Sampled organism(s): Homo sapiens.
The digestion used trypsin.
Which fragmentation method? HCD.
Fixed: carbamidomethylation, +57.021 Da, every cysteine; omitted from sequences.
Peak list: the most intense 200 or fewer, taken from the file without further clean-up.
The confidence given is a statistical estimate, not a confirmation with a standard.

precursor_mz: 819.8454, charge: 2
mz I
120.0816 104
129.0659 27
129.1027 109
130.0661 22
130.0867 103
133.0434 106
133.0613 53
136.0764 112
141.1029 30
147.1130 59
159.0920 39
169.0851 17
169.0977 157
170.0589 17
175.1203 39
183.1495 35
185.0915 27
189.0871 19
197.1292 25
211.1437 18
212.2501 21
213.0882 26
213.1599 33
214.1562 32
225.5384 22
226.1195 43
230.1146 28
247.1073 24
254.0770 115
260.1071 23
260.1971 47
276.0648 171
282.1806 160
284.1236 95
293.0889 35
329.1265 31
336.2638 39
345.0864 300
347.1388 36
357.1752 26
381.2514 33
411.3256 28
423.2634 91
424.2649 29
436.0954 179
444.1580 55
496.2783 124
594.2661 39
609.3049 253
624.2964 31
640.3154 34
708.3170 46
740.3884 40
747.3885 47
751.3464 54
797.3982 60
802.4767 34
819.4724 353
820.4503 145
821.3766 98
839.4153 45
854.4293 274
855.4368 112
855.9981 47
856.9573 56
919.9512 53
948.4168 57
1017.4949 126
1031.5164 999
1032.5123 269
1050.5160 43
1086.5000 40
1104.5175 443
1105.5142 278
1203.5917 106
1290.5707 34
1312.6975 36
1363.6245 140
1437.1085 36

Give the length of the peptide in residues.
It contains 13 residues.

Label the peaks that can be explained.
y1 (147.11) | y2 (260.20) | y3 (423.26) | y5 (740.39) | y6 (797.40) | y7 (854.43) | y8 (1017.49) | y9 (1104.52) | y10 (1203.59) | y11 (1363.62) | b2 (276.06) | b3 (436.10) | y1-H2O (129.10) | y1-NH3 (130.09) | y9-H2O (1086.50) | int(CVS-H2O) (329.13) | int(CVS) (347.14) | immonium C(cam) (133.04) | immonium Y (136.08) | immonium W (159.09) | y3 isotope (424.26) | y7 isotope (855.44) | y9 isotope (1105.51)

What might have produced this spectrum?
DCCVSYGGMWYLK
Chance of being right: 99%
Alternative assignments: none in contention